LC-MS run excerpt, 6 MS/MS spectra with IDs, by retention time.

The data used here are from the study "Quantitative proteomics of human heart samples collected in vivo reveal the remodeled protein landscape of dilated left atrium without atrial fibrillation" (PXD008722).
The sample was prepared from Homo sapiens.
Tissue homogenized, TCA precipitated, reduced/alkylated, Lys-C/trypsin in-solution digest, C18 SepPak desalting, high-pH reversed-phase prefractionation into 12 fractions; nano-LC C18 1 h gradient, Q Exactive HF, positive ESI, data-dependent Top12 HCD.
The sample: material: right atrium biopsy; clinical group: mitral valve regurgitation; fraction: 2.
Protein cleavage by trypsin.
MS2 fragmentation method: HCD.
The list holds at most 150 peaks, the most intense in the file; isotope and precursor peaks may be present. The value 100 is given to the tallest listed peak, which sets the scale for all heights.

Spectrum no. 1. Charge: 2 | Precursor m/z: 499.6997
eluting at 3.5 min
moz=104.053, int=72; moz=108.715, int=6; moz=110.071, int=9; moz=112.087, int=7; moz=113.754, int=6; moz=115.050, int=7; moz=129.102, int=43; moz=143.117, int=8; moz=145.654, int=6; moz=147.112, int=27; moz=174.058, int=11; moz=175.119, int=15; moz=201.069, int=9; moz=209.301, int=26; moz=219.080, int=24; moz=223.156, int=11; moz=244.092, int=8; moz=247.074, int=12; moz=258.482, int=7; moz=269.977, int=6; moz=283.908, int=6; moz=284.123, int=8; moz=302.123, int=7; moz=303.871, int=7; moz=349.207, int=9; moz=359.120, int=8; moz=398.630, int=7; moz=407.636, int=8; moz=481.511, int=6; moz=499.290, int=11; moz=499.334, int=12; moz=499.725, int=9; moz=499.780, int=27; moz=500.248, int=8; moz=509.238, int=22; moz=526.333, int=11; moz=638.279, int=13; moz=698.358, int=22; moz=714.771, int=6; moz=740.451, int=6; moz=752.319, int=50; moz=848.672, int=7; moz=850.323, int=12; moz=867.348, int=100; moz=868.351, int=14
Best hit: MDNEC(cam)TTK - firm
Theoretical neutral mass: 997.3845 Da
Backbone bonds with an ion: 6 of 7
Protein match: Coagulation factor XI (F11, P03951)
Observed mass: 997.385 Da
Assignments:
147.112	y1
349.207	y3
509.238	y4
638.279	y5
752.319	y6
867.348	y7
247.074	b2
129.102	y1-H2O
850.323	y7-NH3
219.080	a2
244.092	int(NE)
359.120	int(DNE)
104.053	imm. M
868.351	y7 13C

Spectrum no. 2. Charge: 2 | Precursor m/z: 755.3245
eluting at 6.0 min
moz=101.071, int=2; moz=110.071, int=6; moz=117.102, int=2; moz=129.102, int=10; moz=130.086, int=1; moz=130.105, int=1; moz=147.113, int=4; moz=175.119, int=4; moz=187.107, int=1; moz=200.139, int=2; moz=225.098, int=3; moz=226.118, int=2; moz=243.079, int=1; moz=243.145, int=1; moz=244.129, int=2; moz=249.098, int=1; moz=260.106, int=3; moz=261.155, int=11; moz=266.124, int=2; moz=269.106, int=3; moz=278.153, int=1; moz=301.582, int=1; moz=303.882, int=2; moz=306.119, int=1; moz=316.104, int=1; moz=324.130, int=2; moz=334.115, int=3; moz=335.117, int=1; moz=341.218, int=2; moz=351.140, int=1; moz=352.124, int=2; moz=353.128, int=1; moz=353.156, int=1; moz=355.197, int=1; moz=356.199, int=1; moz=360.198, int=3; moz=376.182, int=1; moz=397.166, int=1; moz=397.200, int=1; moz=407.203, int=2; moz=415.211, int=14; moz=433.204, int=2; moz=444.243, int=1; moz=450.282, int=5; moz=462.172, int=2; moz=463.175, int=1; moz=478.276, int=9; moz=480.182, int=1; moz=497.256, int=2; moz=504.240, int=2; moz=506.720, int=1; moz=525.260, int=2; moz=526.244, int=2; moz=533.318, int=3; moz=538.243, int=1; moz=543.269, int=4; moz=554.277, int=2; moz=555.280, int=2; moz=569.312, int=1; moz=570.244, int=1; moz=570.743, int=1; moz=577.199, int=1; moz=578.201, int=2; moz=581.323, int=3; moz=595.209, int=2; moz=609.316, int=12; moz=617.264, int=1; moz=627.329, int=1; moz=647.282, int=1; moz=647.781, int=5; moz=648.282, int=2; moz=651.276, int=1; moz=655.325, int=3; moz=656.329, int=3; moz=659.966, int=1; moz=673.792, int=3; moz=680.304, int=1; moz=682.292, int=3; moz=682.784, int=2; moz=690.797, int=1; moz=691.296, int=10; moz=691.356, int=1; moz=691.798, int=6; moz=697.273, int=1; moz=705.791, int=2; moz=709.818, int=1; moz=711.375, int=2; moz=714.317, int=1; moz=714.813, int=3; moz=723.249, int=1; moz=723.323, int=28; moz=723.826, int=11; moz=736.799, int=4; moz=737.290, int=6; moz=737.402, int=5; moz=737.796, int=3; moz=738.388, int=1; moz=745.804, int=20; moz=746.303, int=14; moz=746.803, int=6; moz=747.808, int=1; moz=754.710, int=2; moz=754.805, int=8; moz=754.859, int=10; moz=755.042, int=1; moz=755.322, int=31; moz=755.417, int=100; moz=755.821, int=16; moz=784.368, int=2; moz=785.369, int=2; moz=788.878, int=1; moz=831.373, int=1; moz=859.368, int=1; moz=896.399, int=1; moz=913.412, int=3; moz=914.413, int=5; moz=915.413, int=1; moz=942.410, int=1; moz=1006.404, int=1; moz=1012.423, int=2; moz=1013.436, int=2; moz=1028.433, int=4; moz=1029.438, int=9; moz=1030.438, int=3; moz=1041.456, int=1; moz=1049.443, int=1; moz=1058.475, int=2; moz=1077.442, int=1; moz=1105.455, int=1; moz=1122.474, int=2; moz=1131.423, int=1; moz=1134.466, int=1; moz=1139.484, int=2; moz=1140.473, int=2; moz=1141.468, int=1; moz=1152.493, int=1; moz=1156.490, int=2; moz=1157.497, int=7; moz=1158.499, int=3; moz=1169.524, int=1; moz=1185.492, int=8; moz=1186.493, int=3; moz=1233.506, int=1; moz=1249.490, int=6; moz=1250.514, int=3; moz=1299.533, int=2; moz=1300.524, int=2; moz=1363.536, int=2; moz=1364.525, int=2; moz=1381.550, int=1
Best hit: VC(cam)QGEREM(ox)AGDNK - good
Theoretical neutral mass: 1508.6348 Da
Backbone bonds with an ion: 9 of 12
Protein match: Stress-70 protein, mitochondrial (HSPA9, P38646)
Observed mass: 1508.634 Da
Assignments:
147.113	y1
261.155	y2
376.182	y3
433.204	y4
504.240	y5
651.276	y6
1122.474	y10
705.791	y12^2
260.106	b2
859.368	b7
1006.404	b8
1077.442	b9
1134.466	b10
1249.490	b11
1363.536	b12
129.102	y1-H2O
130.086	y1-NH3
243.145	y2-H2O
244.129	y2-NH3
1105.455	y10-NH3
1233.506	y11-NH3
617.264	y11-NH3^2
673.792	y12-CH4SO^2
697.273	y12-NH3^2
942.410	b8-CH4SO
1185.492	b11-CH4SO
1299.533	b12-CH4SO
831.373	a7
1049.443	a9
723.323	prec-CH4SO^2
755.322	prec^2
101.071	imm. Q
130.105	y1-H2O 13C
723.826	prec-CH4SO^2 13C
755.821	prec^2 13C
1186.493	b11-CH4SO 13C

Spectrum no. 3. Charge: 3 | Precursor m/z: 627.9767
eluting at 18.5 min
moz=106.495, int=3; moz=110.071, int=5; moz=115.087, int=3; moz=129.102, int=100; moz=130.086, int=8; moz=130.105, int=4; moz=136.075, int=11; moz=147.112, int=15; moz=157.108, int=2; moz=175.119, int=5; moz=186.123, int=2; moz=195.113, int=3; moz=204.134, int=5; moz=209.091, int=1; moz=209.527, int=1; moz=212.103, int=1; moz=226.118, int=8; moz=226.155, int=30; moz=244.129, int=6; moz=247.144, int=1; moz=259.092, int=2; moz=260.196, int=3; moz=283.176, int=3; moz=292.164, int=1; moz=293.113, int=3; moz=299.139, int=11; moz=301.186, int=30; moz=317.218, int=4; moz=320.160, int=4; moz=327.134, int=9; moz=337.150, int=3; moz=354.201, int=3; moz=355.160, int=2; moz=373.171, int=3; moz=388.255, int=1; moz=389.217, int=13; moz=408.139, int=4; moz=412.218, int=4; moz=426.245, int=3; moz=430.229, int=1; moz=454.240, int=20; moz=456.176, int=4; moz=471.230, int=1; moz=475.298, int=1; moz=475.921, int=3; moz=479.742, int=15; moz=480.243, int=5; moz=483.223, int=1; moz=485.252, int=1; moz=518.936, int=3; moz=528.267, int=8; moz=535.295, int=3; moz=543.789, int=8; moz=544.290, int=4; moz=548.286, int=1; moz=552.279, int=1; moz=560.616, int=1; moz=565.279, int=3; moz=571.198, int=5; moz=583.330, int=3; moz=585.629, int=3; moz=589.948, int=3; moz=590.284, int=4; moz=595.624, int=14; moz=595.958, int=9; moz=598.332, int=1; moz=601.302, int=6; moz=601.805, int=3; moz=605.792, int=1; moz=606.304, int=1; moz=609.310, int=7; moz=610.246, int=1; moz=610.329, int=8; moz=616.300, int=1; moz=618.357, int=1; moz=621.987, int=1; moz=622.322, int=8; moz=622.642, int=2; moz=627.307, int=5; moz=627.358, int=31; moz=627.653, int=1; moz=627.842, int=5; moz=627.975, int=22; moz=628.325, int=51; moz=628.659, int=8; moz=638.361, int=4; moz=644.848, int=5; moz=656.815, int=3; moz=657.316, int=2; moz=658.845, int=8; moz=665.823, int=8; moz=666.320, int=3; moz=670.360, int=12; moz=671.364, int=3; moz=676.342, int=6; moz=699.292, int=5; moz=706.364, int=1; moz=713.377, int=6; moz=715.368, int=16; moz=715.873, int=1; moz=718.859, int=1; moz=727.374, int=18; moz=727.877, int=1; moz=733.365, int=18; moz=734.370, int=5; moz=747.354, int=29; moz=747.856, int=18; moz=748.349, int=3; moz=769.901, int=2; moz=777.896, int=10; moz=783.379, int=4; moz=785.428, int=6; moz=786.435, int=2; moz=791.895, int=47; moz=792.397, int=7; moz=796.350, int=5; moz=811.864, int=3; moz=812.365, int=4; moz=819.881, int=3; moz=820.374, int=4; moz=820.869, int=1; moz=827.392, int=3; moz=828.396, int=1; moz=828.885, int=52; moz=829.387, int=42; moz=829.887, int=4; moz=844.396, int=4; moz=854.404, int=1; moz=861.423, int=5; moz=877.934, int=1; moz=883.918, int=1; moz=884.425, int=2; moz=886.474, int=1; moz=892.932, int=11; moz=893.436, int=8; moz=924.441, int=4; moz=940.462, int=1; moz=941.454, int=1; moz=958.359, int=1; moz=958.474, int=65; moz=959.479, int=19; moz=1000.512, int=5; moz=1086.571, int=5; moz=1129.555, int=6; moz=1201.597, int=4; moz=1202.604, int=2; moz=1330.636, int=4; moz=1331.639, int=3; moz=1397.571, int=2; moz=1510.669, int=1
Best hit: PKYYEDKPQGGAC(cam)AGLK - firm
Theoretical neutral mass: 1880.9091 Da
Backbone bonds with an ion: 15 of 16
Protein match: Cytochrome c oxidase assembly factor 5 (COA5, Q86WW8)
Observed mass: 1880.908 Da
Assignments:
147.112	y1
260.196	y2
317.218	y3
388.255	y4
548.286	y5
676.342	y7
733.365	y8
861.423	y9
958.474	y10
479.742	y10^2
1086.571	y11
543.789	y11^2
1201.597	y12
601.302	y12^2
1330.636	y13
665.823	y13^2
747.354	y14^2
828.885	y15^2
892.932	y16^2
595.624	y16^3
226.155	b2
389.217	b3
195.113	b3^2
552.279	b4
796.350	b6
924.441	b7
811.864	b15^2
129.102	y1-H2O
130.086	y1-NH3
844.396	y9-NH3
941.454	y10-NH3
471.230	y10-NH3^2
656.815	y13-H2O^2
819.881	y15-H2O^2
820.374	y15-NH3^2
884.425	y16-NH3^2
627.975	prec^3
226.118	int(PQ)
244.129	int(DK)
292.164	int(KY)
293.113	int(YE)
299.139	int(YY-CO)
327.134	int(YY)
355.160	int(EDK-H2O)
373.171	int(EDK)
408.139	int(YED)
456.176	int(YYE)
571.198	int(YYED)
136.075	imm. Y
130.105	y1-H2O 13C
480.243	y10^2 13C
544.290	y11^2 13C
595.958	y16^3 13C
601.805	y12^2 13C
657.316	y13-H2O^2 13C
666.320	y13^2 13C
734.370	y8 13C
747.856	y14^2 13C
812.365	b15^2 13C
820.869	y15-NH3^2 13C
829.387	y15^2 13C
829.887	y15^2 13C2
893.436	y16^2 13C
959.479	y10 13C
1202.604	y12 13C
1331.639	y13 13C

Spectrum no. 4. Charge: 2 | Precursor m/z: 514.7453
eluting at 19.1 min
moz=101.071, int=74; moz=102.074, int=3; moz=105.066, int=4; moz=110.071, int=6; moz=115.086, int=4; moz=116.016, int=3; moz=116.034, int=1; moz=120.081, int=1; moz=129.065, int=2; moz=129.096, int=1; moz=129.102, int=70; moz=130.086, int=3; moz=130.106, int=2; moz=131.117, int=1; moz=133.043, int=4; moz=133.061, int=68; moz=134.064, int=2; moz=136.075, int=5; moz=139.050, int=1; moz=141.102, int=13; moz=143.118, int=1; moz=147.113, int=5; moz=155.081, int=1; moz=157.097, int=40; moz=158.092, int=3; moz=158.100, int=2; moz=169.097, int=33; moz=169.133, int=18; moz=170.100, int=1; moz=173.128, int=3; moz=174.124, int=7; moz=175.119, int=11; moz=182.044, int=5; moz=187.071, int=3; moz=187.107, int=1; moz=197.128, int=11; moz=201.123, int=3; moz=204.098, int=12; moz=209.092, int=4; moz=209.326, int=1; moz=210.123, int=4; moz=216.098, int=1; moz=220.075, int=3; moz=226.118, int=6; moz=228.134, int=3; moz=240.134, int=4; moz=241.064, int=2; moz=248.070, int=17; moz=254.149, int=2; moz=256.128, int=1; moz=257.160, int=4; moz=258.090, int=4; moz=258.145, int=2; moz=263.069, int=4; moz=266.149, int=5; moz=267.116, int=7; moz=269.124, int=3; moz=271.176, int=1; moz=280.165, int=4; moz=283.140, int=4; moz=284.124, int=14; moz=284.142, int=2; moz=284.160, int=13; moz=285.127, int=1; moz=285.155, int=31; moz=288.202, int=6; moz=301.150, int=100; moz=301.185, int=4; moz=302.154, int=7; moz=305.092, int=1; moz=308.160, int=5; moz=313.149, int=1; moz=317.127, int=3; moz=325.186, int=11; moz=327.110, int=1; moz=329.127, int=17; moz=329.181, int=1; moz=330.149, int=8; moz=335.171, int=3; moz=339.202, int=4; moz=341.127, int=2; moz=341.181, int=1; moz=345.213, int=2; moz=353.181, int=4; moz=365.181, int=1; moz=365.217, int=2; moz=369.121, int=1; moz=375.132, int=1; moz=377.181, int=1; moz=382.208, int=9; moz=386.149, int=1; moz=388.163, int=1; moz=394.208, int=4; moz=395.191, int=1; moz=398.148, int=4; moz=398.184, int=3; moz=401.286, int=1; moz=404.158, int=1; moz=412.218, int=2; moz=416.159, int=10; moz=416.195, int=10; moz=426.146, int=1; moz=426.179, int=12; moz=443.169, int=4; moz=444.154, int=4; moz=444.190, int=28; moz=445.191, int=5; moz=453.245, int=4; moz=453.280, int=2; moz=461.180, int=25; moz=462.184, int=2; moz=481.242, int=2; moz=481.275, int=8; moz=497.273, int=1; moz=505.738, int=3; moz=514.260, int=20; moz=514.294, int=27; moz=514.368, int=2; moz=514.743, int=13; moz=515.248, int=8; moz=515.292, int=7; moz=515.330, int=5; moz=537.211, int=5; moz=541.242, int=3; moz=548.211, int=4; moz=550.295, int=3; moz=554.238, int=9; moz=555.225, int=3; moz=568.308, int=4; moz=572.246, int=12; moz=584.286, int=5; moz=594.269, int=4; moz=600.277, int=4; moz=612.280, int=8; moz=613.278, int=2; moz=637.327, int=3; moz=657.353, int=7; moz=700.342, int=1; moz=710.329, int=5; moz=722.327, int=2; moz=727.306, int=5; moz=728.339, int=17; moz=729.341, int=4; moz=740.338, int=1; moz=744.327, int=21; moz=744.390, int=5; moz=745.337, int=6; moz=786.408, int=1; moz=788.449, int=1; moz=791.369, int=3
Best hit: GVQPVSC(cam)PAN - firm
Theoretical neutral mass: 1027.4757 Da
Backbone bonds with an ion: 8 of 9
Protein match: Laminin subunit alpha-2 (LAMA2, P24043)
Observed mass: 1027.476 Da
Assignments:
133.061	y1
204.098	y2
301.150	y3
461.180	y4
548.211	y5
744.327	y7
157.097	b2
285.155	b3
382.208	b4
481.275	b5
568.308	b6
728.339	b7
116.034	y1-NH3
187.071	y2-NH3
283.140	y3-H2O
284.124	y3-NH3
443.169	y4-H2O
444.154	y4-NH3
727.306	y7-NH3
365.181	b4-NH3
550.295	b6-H2O
710.329	b7-H2O
129.102	a2
257.160	a3
453.280	a5
700.342	a7
505.738	prec-H2O^2
514.743	prec^2
141.102	int(PA-CO)
169.097	int(PA)
169.133	int(PV-CO)
187.107	int(VS)
197.128	int(PV)
220.075	int(SC(cam)-CO)
226.118	int(QP)
228.134	int(VQ)
248.070	int(SC(cam))
258.090	int(C(cam)P)
266.149	int(PVS-H2O)
284.160	int(PVS)
325.186	int(VQP)
329.127	int(C(cam)PA)
412.218	int(QPVS)
416.159	int(SC(cam)PA)
444.190	int(PVSC(cam))
541.242	int(PVSC(cam)P)
612.280	int(PVSC(cam)PA)
101.071	imm. Q
133.043	imm. C(cam)
102.074	imm. Q 13C
130.106	a2 13C
134.064	y1 13C
158.100	b2 13C
170.100	int(PA) 13C
284.142	y3-H2O 13C
285.127	y3-NH3 13C
302.154	y3 13C
445.191	int(PVSC(cam)) 13C
462.184	y4 13C
515.248	prec^2 13C
613.278	int(PVSC(cam)PA) 13C
729.341	b7 13C
745.337	y7 13C

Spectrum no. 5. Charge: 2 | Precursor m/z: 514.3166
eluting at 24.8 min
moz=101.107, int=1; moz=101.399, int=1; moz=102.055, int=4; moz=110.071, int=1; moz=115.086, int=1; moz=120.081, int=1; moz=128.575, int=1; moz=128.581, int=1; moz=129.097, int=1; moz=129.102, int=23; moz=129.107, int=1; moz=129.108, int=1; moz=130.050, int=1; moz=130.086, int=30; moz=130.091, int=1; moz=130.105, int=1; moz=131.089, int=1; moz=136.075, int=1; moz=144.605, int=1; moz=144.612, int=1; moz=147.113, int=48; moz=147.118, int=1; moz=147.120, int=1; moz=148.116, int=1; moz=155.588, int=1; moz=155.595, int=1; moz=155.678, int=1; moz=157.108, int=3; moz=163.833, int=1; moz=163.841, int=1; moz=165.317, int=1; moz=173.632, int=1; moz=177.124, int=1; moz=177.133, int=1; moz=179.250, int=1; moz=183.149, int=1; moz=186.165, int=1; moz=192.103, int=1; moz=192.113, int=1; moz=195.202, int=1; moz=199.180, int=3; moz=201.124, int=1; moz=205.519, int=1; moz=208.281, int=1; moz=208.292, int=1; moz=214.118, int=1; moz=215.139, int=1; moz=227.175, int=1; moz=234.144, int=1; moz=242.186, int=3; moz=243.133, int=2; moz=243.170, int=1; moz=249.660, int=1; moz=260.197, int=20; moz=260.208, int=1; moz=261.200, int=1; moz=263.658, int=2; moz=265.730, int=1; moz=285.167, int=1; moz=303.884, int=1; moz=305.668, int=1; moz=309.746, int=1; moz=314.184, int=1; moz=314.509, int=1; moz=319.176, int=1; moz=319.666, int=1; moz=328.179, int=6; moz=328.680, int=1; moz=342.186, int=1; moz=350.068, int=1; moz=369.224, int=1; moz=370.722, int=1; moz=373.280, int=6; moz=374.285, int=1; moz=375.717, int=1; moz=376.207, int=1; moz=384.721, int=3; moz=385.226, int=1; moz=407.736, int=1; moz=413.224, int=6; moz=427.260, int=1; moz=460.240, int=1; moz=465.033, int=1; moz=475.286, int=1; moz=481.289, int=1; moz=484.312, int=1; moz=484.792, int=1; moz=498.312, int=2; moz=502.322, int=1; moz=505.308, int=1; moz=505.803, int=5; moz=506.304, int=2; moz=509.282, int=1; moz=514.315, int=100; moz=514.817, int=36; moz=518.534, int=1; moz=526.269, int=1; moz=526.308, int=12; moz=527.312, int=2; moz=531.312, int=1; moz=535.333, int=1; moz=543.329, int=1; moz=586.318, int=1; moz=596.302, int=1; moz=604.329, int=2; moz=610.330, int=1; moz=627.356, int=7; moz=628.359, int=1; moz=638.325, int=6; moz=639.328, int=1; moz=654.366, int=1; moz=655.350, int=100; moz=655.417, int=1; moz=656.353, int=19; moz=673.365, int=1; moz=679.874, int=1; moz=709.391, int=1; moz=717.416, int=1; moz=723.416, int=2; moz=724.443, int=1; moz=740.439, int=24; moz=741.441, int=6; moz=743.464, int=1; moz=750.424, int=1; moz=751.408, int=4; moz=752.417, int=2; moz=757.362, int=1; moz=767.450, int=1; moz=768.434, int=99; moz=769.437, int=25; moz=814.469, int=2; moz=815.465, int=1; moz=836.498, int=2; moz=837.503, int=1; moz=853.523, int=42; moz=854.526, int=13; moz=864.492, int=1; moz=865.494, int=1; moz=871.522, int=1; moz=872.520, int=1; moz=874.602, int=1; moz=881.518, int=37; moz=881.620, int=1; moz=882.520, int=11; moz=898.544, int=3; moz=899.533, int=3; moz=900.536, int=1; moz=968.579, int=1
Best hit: RQGALELIK - firm
Theoretical neutral mass: 1026.6186 Da
Backbone bonds with an ion: 8 of 8
Protein match: Complement C3 (C3, P01024)
Observed mass: 1026.619 Da
Assignments:
147.113	y1
260.197	y2
373.280	y3
502.322	y4
743.464	y7
871.522	y8
285.167	b2
342.186	b3
413.224	b4
526.308	b5
263.658	b5^2
655.350	b6
328.179	b6^2
768.434	b7
384.721	b7^2
881.518	b8
129.102	y1-H2O
130.086	y1-NH3
242.186	y2-H2O
243.170	y2-NH3
484.312	y4-H2O
427.260	y8-H2O^2
509.282	b5-NH3
638.325	b6-NH3
319.176	b6-H2O^2
319.666	b6-NH3^2
750.424	b7-H2O
751.408	b7-NH3
375.717	b7-H2O^2
376.207	b7-NH3^2
864.492	b8-NH3
498.312	a5
627.356	a6
740.439	a7
853.523	a8
505.308	prec-H2O^2
505.803	prec-NH3^2
514.315	prec^2
199.180	int(LI-CO)
215.139	int(LE-CO)
227.175	int(LI)
243.133	int(LE)
101.107	imm. K
102.055	imm. E
131.089	y1-NH3 13C
148.116	y1 13C
261.200	y2 13C
328.680	b6^2 13C
374.285	y3 13C
385.226	b7^2 13C
506.304	prec-NH3^2 13C
514.817	prec^2 13C
527.312	b5 13C
628.359	a6 13C
639.328	b6-NH3 13C
656.353	b6 13C
741.441	a7 13C
752.417	b7-NH3 13C
769.437	b7 13C
854.526	a8 13C
865.494	b8-NH3 13C
872.520	y8 13C
882.520	b8 13C

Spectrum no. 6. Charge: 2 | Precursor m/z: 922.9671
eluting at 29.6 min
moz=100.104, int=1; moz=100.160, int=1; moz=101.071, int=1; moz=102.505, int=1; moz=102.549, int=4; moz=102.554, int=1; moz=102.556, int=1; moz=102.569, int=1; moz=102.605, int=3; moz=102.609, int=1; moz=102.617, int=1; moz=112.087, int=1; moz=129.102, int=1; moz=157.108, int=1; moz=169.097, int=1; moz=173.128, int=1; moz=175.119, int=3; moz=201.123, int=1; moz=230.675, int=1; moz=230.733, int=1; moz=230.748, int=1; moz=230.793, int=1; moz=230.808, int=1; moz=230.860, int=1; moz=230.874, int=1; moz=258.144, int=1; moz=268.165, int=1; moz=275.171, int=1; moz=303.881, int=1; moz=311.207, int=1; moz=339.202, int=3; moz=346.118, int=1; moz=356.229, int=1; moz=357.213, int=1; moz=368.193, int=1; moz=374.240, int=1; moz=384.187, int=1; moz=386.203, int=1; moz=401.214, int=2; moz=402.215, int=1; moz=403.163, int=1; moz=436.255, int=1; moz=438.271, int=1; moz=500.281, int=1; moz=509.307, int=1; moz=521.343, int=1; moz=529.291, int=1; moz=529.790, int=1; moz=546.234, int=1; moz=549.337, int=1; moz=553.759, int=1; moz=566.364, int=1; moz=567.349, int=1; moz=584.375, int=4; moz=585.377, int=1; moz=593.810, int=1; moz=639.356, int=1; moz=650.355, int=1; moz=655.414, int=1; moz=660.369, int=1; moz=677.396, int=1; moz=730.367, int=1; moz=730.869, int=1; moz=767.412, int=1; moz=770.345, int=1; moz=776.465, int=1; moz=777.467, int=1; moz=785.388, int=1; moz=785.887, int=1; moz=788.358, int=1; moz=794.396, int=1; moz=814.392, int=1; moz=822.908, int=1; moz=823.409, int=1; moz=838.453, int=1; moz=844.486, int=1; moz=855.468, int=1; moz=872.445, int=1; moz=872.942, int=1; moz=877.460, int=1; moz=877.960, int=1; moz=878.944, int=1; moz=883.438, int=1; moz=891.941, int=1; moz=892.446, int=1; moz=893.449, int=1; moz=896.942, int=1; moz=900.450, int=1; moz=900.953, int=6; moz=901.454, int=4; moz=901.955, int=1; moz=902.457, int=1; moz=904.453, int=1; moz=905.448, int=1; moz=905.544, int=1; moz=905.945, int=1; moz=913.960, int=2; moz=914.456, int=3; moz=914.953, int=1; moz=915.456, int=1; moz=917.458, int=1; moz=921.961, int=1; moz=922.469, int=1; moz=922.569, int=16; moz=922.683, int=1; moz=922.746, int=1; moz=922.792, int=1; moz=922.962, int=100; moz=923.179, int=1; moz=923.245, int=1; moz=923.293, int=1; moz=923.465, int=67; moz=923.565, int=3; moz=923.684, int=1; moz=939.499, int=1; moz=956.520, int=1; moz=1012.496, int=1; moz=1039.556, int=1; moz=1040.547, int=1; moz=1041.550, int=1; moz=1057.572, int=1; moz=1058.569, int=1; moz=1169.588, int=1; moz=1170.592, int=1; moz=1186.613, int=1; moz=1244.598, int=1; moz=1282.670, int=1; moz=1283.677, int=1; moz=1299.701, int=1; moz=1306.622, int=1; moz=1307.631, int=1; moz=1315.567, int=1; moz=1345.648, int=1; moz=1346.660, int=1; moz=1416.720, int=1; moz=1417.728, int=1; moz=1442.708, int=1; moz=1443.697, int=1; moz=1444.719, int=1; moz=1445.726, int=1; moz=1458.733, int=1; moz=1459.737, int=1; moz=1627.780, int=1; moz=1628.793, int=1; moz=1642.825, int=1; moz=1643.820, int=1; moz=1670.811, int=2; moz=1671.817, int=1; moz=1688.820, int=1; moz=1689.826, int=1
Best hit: TVGQC(cam)LETTAQRVPER - firm
Theoretical neutral mass: 1843.9210 Da
Backbone bonds with an ion: 11 of 15
Protein match: Medium-chain acyl-CoA ligase ACSF2, mitochondrial (ACSF2, Q96CM8)
Observed mass: 1843.920 Da
Assignments:
175.119	y1
401.214	y3
500.281	y4
956.520	y8
1057.572	y9
529.291	y9^2
1186.613	y10
593.810	y10^2
1299.701	y11
650.355	y11^2
1459.737	y12
730.367	y12^2
794.396	y13^2
822.908	y14^2
872.445	y15^2
201.123	b2
258.144	b3
386.203	b4
546.234	b5
788.358	b7
1345.648	b12
1444.719	b13
1670.811	b15
157.108	y1-H2O
384.187	y3-NH3
639.356	y5-NH3
767.412	y6-NH3
838.453	y7-NH3
939.499	y8-NH3
1039.556	y9-H2O
1040.547	y9-NH3
1169.588	y10-NH3
1282.670	y11-NH3
1442.708	y12-NH3
785.388	y13-H2O^2
1627.780	y14-NH3
814.392	y14-NH3^2
368.193	b4-H2O
770.345	b7-H2O
173.128	a2
1416.720	a13
1642.825	a15
913.960	prec-H2O^2
914.456	prec-NH3^2
922.962	prec^2
346.118	int(GQC(cam))
403.163	int(C(cam)LE)
101.071	imm. Q
112.087	imm. R-NH3
402.215	y3 13C
529.790	y9^2 13C
730.869	y12^2 13C
785.887	y13-H2O^2 13C
823.409	y14^2 13C
872.942	y15^2 13C
914.953	prec-NH3^2 13C
915.456	prec-NH3^2 13C2
1041.550	y9-NH3 13C
1058.569	y9 13C
1170.592	y10-NH3 13C
1283.677	y11-NH3 13C
1346.660	b12 13C
1417.728	a13 13C
1445.726	b13 13C
1628.793	y14-NH3 13C
1643.820	a15 13C
1671.817	b15 13C